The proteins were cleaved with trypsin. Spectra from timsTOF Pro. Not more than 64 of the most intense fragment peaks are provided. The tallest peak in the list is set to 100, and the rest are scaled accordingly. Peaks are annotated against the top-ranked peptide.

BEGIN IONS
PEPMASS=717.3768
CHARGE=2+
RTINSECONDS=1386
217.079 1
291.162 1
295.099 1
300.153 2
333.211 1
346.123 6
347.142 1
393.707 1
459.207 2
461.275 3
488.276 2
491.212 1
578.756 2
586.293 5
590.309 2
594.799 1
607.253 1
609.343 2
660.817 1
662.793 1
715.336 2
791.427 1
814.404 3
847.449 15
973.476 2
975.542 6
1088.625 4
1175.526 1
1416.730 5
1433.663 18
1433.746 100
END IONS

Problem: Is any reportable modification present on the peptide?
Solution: No, there is none to report.

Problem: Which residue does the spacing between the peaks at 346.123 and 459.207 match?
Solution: The spacing of 113.084 matches leucine or isoleucine (L/I), whose residue mass is 113.084.

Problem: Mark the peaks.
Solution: 333.211 [y3], 461.275 [y4], 590.309 [y5], 847.449 [y8], 975.542 [y9], 488.276 [y9++], 1088.625 [y10], 609.343 [y11++], 217.079 [b2], 346.123 [b3], 459.207 [b4], 973.476 [b9], 594.799 [b11++], 1433.746 [p]

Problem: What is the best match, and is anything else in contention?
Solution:
  SEELKGSLEQSVK (prob. 99%)

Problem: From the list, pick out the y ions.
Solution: y3, y4, y5, y8, y9, y10 and y11.

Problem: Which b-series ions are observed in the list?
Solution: b2, b3, b4, b9 and b11.

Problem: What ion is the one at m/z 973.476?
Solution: m/z 973.476 corresponds to b9, i.e. the first 9 residues (SEELKGSLE), charge 1+.

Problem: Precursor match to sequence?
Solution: The calculated value is m/z 717.3777, and the resulting error is -1.3 ppm.